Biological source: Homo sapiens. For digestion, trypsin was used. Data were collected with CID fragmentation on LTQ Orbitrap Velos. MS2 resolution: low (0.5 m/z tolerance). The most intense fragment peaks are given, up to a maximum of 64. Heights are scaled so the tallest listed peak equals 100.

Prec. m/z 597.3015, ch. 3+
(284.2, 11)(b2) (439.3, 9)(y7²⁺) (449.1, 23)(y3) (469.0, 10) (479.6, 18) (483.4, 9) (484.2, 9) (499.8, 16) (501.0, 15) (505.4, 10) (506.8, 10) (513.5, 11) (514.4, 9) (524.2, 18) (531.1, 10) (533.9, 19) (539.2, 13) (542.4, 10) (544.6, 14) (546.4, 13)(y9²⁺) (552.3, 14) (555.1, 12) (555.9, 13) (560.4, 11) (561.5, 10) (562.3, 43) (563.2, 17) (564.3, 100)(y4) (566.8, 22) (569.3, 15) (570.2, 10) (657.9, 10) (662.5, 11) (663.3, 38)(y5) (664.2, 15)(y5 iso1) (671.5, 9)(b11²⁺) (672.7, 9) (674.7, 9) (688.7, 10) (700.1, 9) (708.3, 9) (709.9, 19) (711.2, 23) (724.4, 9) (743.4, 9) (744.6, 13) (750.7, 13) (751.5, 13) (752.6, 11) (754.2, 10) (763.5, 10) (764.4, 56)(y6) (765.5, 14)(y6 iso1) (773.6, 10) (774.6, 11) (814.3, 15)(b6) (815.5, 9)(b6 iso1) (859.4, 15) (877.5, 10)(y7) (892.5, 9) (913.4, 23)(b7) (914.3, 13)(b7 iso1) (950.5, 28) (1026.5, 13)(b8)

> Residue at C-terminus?
Arginine, R.

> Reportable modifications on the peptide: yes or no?
Yes, the peptide bears a heavy SILAC label on K2 and a heavy SILAC label on R14.

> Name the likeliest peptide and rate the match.
  FK(+8)NWDDVLTVDYTR(+10), probability 0.99